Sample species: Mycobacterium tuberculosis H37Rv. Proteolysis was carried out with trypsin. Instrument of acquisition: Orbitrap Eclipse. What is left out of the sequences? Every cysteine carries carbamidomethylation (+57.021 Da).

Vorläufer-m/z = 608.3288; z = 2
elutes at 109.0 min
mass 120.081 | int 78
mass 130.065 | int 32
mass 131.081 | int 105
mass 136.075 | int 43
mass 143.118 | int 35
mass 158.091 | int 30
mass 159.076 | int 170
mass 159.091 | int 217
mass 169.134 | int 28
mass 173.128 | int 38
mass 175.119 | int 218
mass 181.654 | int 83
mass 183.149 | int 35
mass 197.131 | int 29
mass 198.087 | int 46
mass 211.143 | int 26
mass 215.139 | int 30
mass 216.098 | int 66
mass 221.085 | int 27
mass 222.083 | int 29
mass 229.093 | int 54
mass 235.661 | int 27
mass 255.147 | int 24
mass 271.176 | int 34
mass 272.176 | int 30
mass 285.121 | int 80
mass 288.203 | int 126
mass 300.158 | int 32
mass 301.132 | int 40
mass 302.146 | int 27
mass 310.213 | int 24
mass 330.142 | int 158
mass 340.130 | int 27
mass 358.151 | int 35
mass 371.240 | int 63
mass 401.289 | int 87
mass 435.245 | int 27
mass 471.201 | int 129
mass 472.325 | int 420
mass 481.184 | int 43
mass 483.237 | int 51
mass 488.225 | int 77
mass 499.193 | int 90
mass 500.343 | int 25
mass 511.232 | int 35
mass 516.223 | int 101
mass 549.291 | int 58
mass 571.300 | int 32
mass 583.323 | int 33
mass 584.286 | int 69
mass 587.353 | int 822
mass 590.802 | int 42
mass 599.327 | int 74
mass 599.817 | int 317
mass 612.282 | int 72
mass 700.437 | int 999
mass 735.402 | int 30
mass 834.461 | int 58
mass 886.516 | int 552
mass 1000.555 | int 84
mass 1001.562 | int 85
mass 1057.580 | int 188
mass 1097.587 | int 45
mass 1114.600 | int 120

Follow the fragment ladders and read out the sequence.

The precursor appears at m/z 608.3288 with charge 2+; its neutral mass is 1214.643 Da.

From a start of water plus a proton (19.018), the y ions read from the C-terminal end:
y1 175.119: +156.101 = R
y2 288.203: +113.084 = L/I
y3 401.289: +113.086 = L/I
y4 472.325: +71.036 = A
y5 587.353: +115.028 = D
y6 700.437: +113.084 = L/I
y7 886.516: +186.079 = W
y8 1000.555: +114.039 = N
y9 1057.580: +57.025 = G
y10 1114.600: +57.020 = G
Last y -> MH+ (whole peptide): 101.05 = T

b ions, from the N-terminus, starting at a proton (1.007):
b2 159.076: +158.069 = a gap (could be A + S, or G + T, in either order)
b3 216.098: +57.022 = G
b4 330.142: +114.044 = N
b5 516.223: +186.081 = W

Peptide: TGGNWLDALLR | calculated mass: 1214.641 Da. Telling L from I takes more than these masses.

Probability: 99%
Fragment matches: 131.081 a2, 158.091 y1-17, 159.076 b2, 159.091 immonium W, 175.119 y1, 198.087 b3-18, 216.098 b3, 229.093 int GGN, 271.176 y2-17, 288.203 y2, 300.158 int LDA, 301.132 int NW, 302.146 a4, 330.142 b4, 358.151 int GNW, 401.289 y3, 435.245 y7-17^2+, 472.325 y4, 488.225 a5, 499.193 b5-17, 516.223 b5, 549.291 y10-17^2+, 587.353 y5, 599.327 parent-18^2+, 599.817 parent-17^2+, 612.282 b6-17, 700.437 y6, 886.516 y7, 1000.555 y8, 1001.562 y8 M+1, 1057.580 y9, 1097.587 y10-17, 1114.600 y10